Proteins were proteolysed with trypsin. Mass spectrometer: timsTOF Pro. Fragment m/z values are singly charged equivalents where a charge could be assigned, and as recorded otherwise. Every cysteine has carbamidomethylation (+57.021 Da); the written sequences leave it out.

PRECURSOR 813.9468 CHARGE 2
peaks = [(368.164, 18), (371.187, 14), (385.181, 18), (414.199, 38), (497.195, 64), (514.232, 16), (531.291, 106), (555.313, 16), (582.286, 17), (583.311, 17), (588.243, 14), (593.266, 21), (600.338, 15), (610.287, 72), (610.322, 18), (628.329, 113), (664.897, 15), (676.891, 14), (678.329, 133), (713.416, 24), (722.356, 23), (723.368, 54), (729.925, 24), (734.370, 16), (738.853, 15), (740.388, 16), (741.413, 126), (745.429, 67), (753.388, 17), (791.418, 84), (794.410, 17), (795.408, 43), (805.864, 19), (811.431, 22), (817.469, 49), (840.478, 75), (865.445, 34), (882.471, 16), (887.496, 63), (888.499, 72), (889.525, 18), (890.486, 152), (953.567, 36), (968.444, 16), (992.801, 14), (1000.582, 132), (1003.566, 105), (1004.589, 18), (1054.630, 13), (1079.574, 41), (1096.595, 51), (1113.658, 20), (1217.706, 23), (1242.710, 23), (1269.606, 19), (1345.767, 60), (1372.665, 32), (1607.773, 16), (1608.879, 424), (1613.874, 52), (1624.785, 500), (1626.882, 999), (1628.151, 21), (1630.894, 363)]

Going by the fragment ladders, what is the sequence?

The precursor sits at m/z 813.9468 with charge 2+, so the neutral mass is 1625.879 Da.

y series, read from the C-terminus, beginning at water plus a proton (19.018):
y? 531.291: +512.273 = an unresolved gap
y? 745.429: +214.138 = a gap that could be L/I + T
y? 887.496: +142.067 = perhaps A + A
y? 1000.582: +113.086 = L/I
y? 1113.658: +113.076 = L/I
y? 1242.710: +129.052 = E
Whole peptide (MH+) minus the last y ion: 384.18 = an unresolved gap

b-ion ladder, read starting at the N-terminus, from a single proton (1.007):
b? 385.181: +384.174 = an unresolved gap
b? 514.232: +129.051 = E
b? 740.388: +226.156 = perhaps L/I + L/I
b? 811.431: +71.043 = A
b? 882.471: +71.040 = A
b? 1096.595: +214.124 = a gap that could be L/I + T
From the final b ion to the whole peptide (MH+ minus water): 512.28 = an unresolved gap

That gives {384.174}ELLAA{214.124}{512.273}; these steps do not settle the rest. I and L are not distinguished.

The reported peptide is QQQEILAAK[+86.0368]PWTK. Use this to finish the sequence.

384.174: QQQ, 384.176 by calculation
214.124: K[+86.0368], 214.132 by calculation
512.273: PWTK, 512.275 by calculation
Calculated mass 1625.878 Da; observed 1625.879 Da.

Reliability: 0.90
Fragment assignments:
531.291	y4
745.429	y5
887.496	y7
1000.582	y8
1113.658	y9
1242.710	y10
385.181	b3
514.232	b4
740.388	b6
811.431	b7
882.471	b8
1096.595	b9
676.891	y11-H2O²⁺
741.413	y12-NH3²⁺
497.195	b4-NH3
610.287	b5-NH3
723.368	b6-NH3
794.410	b7-NH3
865.445	b8-NH3
1079.574	b9-NH3
1626.882	prec
888.499	y7 isotope